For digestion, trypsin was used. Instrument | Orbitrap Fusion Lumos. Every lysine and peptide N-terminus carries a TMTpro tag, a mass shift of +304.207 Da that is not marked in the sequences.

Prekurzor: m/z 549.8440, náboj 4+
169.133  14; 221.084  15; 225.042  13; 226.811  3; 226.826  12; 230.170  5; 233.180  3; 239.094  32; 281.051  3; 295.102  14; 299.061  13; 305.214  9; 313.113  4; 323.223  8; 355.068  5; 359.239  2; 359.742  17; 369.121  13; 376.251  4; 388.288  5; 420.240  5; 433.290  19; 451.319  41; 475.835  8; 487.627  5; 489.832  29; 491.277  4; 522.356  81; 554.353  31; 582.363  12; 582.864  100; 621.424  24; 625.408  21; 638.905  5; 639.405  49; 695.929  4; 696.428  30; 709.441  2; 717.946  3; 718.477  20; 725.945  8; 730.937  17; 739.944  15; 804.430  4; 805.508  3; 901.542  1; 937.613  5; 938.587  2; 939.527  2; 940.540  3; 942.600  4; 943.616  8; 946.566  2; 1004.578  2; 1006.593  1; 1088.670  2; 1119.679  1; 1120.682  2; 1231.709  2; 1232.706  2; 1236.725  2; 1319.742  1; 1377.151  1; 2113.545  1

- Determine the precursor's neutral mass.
  Multiplying (m/z − 1.00728) by 4 gives a neutral mass of 2195.347 Da.

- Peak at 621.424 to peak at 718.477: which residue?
  gap=97.053; residue=proline (P); residue mass=97.053

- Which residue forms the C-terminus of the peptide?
  Lysine, symbol K.

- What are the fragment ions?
  305.214 whole tag, 359.742 y4++, 376.251 b1, 433.290 b3++, 451.319 y1, 489.832 b4++, 522.356 y2, 554.353 b5++, 582.864 b6++, 621.424 y3, 639.405 b7++, 696.428 b8++, 718.477 y4, 730.937 b9-H2O++, 739.944 b9++, 805.508 y5, 901.542 y6-H2O

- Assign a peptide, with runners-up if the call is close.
  AKGLEGINSPVAK [0.99]

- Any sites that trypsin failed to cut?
  The chain stayed uncut after K2, which makes 1.

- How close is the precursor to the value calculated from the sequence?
  Error in ppm: +0.4 (calculated m/z 549.8438).

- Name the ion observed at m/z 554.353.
  The identity of the m/z 554.353 peak is b5++: the first 5 residues (AKGLE), charge 2+.